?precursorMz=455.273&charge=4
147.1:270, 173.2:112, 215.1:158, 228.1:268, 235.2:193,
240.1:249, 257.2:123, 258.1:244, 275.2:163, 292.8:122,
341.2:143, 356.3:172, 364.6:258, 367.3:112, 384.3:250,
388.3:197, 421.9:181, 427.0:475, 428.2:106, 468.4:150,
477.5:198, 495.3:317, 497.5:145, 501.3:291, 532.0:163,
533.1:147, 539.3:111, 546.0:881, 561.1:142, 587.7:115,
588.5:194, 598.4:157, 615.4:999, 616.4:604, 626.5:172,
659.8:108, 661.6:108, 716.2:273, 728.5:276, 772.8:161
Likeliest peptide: RKVIEQAQHINLLQK [near certain, 99%]
PTMs: none
Chemical formula: C80H140N26O22
Theoretical neutral mass: 1817.0636 Da
Explained intensity: 52%
Bonds covered: 10 of 14
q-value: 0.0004
Neutral mass: 1817.063 Da
Residues whose order the peaks leave open: R1-V3, Q6-Q8
Annotated peaks:
  147.1 y1
  275.2 y2
  388.3 y3
  501.3 y4
  615.4 y5
  728.5 y6
  661.6 y11^2
  384.3 b3
  626.5 b5
  477.5 b8^2
  546.0 b9^2
  716.2 b12^2
  772.8 b13^2
  367.3 b3-NH3
  468.4 b8-H2O^2
  356.3 a3
  257.2 y2-H2O or a2
  497.5 y8^2 or b4

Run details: Sample species: Ovis aries. Experimental condition: strain: Ile-de-France; material: granulosa cells from preovulatory follicles; fraction: gel band 4. The digest was prepared with trypsin. Instrument for these spectra: LTQ Orbitrap Velos. Expect fragment mass errors of up to 0.5 m/z.